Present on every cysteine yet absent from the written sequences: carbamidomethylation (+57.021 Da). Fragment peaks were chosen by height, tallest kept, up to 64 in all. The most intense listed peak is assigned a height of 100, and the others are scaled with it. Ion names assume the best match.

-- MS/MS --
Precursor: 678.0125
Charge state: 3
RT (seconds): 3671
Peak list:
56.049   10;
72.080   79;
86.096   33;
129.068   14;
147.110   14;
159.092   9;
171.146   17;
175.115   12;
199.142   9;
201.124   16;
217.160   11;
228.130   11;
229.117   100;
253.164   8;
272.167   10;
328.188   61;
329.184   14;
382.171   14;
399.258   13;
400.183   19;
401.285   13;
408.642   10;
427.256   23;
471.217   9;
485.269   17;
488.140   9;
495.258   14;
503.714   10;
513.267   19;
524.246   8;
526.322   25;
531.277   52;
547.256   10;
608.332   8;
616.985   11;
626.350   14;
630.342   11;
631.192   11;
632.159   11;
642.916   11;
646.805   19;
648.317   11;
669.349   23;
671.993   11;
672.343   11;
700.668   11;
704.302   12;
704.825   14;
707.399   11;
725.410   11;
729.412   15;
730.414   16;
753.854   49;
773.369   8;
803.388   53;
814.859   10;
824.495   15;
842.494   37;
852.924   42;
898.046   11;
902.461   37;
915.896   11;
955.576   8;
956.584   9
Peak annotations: 72.080 [immonium V]; 86.096 [immonium L/I]; 199.142 [int(VV)]; 201.124 [a2]; 229.117 [b2]; 328.188 [b3]; 399.258 [a4]; 401.285 [y3]; 427.256 [b4]; 526.322 [b5]; 646.805 [y11++]; 672.343 [parent-NH3+++]; 753.854 [y13++]; 803.388 [y14++]; 852.924 [y15++]; 902.461 [y16++]
ID: VEVVVVDSSDDDTRDIIR, probability 0.90
Mods: none; Theoretical neutral mass: 2031.0120 Da; Mass error: +1.8 ppm; Share of listed intensity explained: 47%; From protein: Glycosyl transferase (HFX_1581, I3R4X7); Taxon: Haloferax mediterranei; Neutral mass: 2031.016 Da

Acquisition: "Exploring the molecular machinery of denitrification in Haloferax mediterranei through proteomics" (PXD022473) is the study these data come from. Derived from Haloferax mediterranei ATCC 33500. The sample: strain: R-4 (ATCC 33500); material: membrane fraction (detergent micelles); genotype: wild type; treatment: anaerobic with 50 mM nitrate (denitrifying); time: 6 days anaerobic incubation; medium: 20% salt water with 0.5% yeast extract; extract: Triton X-100 solubilised membrane proteins; method: reversed-phase peptide LC, positive ESI QTOF, Auto MS/MS. Peptides were generated by digestion with trypsin. These are CID spectra.